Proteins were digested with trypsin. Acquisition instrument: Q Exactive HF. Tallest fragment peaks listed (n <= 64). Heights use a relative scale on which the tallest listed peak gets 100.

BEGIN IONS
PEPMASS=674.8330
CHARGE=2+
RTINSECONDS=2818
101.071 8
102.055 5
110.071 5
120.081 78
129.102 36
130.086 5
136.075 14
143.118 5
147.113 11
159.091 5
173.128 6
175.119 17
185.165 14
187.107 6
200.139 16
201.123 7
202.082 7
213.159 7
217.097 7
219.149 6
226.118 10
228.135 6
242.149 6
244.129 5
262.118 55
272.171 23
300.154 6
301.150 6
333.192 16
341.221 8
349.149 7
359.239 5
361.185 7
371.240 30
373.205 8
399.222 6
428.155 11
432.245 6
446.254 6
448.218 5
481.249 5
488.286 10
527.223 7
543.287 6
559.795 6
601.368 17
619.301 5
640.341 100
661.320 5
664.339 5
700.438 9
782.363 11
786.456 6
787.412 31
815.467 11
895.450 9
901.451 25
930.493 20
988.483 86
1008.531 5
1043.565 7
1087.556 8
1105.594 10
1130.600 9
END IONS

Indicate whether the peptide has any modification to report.
Nope.

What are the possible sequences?
GGFVSNFPGDVPR
Certainty: very high, 99%

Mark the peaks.
y6+ at 640.341; y9+ at 988.483; imm. F at 120.081; b3+ at 262.118; y7+ at 787.412; y3+ at 371.240; y8+ at 901.451; y2+ at 272.171; y1+ at 175.119; a4+ at 333.192; y10+ at 1087.556; SNF internal at 349.149; SN internal at 202.082; b4+ at 361.185; VS internal at 187.107; y5+ at 543.287; VSN internal at 301.150; b5+ at 448.218

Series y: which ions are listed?
y1, y2, y3, y5, y6, y7, y8, y9 and y10.

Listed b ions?
b3, b4 and b5.